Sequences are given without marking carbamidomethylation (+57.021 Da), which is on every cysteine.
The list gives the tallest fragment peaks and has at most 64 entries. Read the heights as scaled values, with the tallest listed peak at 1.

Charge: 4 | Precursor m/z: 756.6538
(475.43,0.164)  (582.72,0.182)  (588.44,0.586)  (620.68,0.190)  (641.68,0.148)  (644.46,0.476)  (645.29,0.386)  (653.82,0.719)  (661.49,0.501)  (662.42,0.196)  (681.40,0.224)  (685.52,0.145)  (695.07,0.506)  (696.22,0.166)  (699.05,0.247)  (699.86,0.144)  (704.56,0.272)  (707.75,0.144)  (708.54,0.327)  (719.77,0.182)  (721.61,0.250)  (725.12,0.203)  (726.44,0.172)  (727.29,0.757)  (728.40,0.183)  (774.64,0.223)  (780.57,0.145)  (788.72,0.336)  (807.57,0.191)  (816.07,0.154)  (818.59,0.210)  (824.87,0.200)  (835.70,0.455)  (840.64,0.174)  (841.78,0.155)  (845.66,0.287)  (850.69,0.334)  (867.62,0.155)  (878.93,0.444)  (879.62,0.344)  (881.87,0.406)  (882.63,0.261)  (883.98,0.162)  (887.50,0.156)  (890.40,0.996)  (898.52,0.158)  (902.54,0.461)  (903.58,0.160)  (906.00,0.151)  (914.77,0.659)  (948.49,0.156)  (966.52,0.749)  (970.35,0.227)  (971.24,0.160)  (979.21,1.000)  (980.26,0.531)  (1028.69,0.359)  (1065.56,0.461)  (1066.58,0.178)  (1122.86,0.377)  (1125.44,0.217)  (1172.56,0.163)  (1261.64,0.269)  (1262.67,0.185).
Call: KGGLPVEVSTVEASHRDPVYGAIWLQSK (confidence 0.99)
Molecular formula: C136H215N37O41
Theoretical neutral mass: 3022.5876 Da
Precursor mass error: -0.5 ppm
Backbone bonds with an ion: 16 of 27
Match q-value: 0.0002
Protein match: Dynein axonemal intermediate chain 2 (DNAI2, F1NQ70)
Peak identities:
(475.43,0.164)(y4)  (582.72,0.182)(none)  (588.44,0.586)(b17^3)  (620.68,0.190)(none)  (641.68,0.148)(none)  (644.46,0.476)(none)  (645.29,0.386)(none)  (653.82,0.719)(none)  (661.49,0.501)(y5)  (662.42,0.196)(y5 iso1)  (681.40,0.224)(b7)  (685.52,0.145)(none)  (695.07,0.506)(none)  (696.22,0.166)(none)  (699.05,0.247)(none)  (699.86,0.144)(none)  (704.56,0.272)(none)  (707.75,0.144)(none)  (708.54,0.327)(none)  (719.77,0.182)(none)  (721.61,0.250)(none)  (725.12,0.203)(none)  (726.44,0.172)(none)  (727.29,0.757)(b21^3)  (728.40,0.183)(none)  (774.64,0.223)(y6)  (780.57,0.145)(b8)  (788.72,0.336)(b23^3)  (807.57,0.191)(none)  (816.07,0.154)(none)  (818.59,0.210)(none)  (824.87,0.200)(b16^2 or y22^3)  (835.70,0.455)(y14^2)  (840.64,0.174)(none)  (841.78,0.155)(none)  (845.66,0.287)(y7)  (850.69,0.334)(b24^3)  (867.62,0.155)(b9)  (878.93,0.444)(y15^2)  (879.62,0.344)(none)  (881.87,0.406)(b17^2)  (882.63,0.261)(none)  (883.98,0.162)(none)  (887.50,0.156)(none)  (890.40,0.996)(y24^3)  (898.52,0.158)(none)  (902.54,0.461)(y8)  (903.58,0.160)(y8 iso1)  (906.00,0.151)(none)  (914.77,0.659)(y16^2)  (948.49,0.156)(none)  (966.52,0.749)(none)  (970.35,0.227)(none)  (971.24,0.160)(none)  (979.21,1.000)(y17^2)  (980.26,0.531)(none)  (1028.69,0.359)(y18^2)  (1065.56,0.461)(y9)  (1066.58,0.178)(y9 iso1)  (1122.86,0.377)(y20^2)  (1125.44,0.217)(none)  (1172.56,0.163)(y21^2)  (1261.64,0.269)(y11)  (1262.67,0.185)(y11 iso1).

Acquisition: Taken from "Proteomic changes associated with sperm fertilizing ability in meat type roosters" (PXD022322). organism=Gallus gallus. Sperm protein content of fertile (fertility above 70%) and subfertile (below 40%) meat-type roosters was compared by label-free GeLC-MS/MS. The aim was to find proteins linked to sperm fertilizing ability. Sample conditions: material: spermatozoa. The digestion used trypsin. Instrument: LTQ Orbitrap Velos. Fragment tolerance: 0.5 m/z.